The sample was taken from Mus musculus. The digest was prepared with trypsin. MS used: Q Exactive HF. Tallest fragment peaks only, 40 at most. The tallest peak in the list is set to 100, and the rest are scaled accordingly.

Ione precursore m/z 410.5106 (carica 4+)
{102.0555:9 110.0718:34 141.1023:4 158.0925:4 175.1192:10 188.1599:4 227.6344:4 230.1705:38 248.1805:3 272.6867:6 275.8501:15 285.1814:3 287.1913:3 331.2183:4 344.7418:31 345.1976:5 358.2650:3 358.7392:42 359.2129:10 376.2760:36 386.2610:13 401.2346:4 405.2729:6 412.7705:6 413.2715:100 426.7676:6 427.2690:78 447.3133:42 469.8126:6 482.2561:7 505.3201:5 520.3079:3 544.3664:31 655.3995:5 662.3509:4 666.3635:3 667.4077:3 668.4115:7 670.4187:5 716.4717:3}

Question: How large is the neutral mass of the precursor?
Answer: The calculation (m/z − 1.00728) × 4 returns 1638.013 Da.

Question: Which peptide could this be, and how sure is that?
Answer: [TMT6plex]-EK[TMT6plex]HIEPAK[TMT6plex] (99%)

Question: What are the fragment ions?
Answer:
102.0555,imm(E)
110.0718,imm(H)
230.1705,cleaved tag
272.6867,y3(2+)
285.1814,b3(3+)
331.2183,a1
358.2650,y1-18
358.7392,b2(2+)
359.2129,b1
376.2760,y1
427.2690,b3(2+)
447.3133,y2
544.3664,y3
655.3995,y4-18
716.4717,b2